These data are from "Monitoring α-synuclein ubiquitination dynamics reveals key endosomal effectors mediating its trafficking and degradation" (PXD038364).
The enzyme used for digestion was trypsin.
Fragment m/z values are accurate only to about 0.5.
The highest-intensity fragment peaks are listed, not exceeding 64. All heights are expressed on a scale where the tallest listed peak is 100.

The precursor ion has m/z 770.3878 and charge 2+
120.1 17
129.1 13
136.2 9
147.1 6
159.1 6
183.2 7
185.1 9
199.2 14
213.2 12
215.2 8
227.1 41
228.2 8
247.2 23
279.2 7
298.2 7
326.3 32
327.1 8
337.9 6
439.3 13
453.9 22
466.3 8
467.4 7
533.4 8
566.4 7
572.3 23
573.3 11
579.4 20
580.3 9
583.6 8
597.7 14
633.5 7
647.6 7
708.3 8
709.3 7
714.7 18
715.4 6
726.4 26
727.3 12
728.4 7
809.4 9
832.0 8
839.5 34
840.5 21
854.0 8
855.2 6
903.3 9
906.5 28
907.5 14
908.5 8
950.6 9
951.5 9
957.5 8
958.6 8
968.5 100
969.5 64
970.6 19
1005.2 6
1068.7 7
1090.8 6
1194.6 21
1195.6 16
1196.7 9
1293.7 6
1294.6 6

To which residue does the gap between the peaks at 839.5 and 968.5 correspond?
It works out to 129.0, which fits glutamate (E) (residue mass 129.0).

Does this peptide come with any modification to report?
None to report.

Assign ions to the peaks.
247.2 y2 +LD, 572.3 y5 +PEV, 466.3 b4, 579.4 b5 +L, 726.4 b6 +F, 839.5 b7 +L, 968.5 b8 +E, 533.4 b9(2+) +P, 1194.6 b10 +E, 1293.7 b11 +V, 183.2 b2-H2O, 708.3 b6-H2O, 950.6 b8-H2O, 951.5 b8-NH3, 120.1 imm. F, 573.3 y5 M+1, 580.3 b5 M+1, 727.3 b6 M+1, 840.5 b7 M+1, 969.5 b8 M+1, 1195.6 b10 M+1

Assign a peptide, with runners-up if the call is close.
EAHQLFLEPEVLD
Certainty: 0.99
Other candidates: none

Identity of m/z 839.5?
The ion b7 accounts for m/z 839.5: the first 7 residues (EAHQLFL), charge 1+.